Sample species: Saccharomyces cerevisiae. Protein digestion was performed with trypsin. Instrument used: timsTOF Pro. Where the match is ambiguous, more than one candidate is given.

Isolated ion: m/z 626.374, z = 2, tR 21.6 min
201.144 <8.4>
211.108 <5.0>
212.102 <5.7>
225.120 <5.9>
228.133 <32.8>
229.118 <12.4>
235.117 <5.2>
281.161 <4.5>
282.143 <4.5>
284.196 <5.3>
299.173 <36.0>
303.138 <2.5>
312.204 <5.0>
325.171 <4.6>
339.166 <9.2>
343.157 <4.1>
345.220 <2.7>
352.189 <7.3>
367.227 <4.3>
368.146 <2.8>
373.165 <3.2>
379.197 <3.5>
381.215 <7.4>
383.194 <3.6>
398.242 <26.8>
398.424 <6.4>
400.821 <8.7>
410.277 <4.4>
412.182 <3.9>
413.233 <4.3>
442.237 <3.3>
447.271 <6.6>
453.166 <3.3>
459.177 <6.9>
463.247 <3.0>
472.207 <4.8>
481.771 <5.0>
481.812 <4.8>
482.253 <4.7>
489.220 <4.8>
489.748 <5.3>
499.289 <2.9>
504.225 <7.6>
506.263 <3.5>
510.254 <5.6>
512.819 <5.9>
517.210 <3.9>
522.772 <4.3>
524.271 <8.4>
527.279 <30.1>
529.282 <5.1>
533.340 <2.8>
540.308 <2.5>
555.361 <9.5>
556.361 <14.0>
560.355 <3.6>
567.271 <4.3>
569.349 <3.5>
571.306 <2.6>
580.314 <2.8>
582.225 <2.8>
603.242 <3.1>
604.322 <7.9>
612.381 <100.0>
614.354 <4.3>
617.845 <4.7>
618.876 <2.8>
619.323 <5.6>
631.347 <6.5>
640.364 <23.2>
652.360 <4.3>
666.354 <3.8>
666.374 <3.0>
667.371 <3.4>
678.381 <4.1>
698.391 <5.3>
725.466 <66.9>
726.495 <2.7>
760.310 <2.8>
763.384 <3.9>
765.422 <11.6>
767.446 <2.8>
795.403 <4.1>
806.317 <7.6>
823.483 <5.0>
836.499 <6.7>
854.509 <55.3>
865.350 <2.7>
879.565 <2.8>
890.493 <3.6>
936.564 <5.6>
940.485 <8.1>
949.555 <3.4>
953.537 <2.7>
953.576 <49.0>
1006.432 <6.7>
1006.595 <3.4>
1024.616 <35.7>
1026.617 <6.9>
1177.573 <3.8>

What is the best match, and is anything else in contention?
NLAVELGPLGIR
Conf.: very strong, 99%

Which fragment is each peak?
{"211.108": "b(2)-NH3", "228.133": "b(2)", "229.118": "int. VE", "281.161": "b(3)-H2O", "282.143": "b(3)-NH3", "284.196": "int. LAV", "299.173": "b(3)", "345.220": "y(3)", "381.215": "b(4)-NH3", "398.242": "b(4)", "499.289": "a(5)", "510.254": "b(5)-NH3", "512.819": "y(10) 2+", "527.279": "b(5)", "555.361": "y(5)", "560.355": "y(11)-H2O 2+", "569.349": "y(11) 2+", "612.381": "y(6)", "640.364": "b(6)", "725.466": "y(7)", "836.499": "y(8)-H2O", "854.509": "y(8)", "890.493": "b(9)-NH3", "936.564": "y(9)-NH3", "953.576": "y(9)", "1006.595": "y(10)-H2O", "1024.616": "y(10)"}

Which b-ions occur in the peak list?
b2, b3, b4, b5 and b6.

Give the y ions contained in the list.
y3, y5, y6, y7, y8, y9, y10 and y11.